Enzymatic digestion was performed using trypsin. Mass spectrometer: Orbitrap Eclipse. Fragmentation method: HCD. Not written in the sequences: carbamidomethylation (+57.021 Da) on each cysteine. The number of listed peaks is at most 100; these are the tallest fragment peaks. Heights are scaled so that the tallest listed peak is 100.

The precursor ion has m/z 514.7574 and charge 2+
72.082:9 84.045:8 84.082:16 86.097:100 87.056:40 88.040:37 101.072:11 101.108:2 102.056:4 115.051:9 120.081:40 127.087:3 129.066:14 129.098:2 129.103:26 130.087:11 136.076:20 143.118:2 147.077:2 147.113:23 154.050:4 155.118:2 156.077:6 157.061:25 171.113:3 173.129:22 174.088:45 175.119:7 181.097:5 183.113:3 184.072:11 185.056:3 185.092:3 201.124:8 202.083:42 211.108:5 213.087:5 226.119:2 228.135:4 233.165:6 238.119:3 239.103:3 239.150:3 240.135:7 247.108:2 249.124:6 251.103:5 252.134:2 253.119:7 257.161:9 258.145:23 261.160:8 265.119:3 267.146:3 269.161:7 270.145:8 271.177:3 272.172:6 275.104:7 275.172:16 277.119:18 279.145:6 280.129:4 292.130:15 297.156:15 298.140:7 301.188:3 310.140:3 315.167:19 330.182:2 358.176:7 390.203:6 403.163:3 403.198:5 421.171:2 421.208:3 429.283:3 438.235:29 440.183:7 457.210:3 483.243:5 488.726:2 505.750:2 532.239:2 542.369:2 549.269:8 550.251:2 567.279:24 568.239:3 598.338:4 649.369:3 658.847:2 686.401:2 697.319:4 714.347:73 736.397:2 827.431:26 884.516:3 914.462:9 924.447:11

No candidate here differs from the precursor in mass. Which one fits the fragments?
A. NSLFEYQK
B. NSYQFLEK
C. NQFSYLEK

It is A, NSLFEYQK. Matching b and y ions: 9 for A, 4 for B and 2 for C.

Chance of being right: 99%
Peak assignments:
- y1, 147.113
- y2, 275.172
- y3, 438.235
- y4, 567.279
- y5, 714.347
- y6, 827.431
- y7, 914.462
- b2, 202.083
- b3, 315.167
- y1-H2O, 129.103
- y1-NH3, 130.087
- y2-H2O, 257.161
- y2-NH3, 258.145
- y3-NH3, 421.208
- y4-H2O, 549.269
- y4-NH3, 550.251
- y5-NH3, 697.319
- b2-H2O, 184.072
- b2-NH3, 185.056
- b3-H2O, 297.156
- b3-NH3, 298.140
- a1, 87.056
- a2, 174.088
- precursor-H2O 2+, 505.750
- int. SL-CO, 173.129
- int. SL-H2O, 183.113
- int. SL, 201.124
- int. LF-CO, 233.165
- int. FE-CO, 249.124
- int. LF, 261.160
- int. FE, 277.119
- int. YQ, 292.130
- int. LFE, 390.203
- int. EYQ-H2O, 403.163
- int. EYQ, 421.171
- int. FEY, 440.183
- int. FEYQ, 568.239
- immonium E-H2O, 84.045
- immonium K-NH3, 84.082
- immonium L/I, 86.097
- immonium Q, 101.072
- immonium K, 101.108
- immonium E, 102.056
- immonium F, 120.081
- immonium Y, 136.076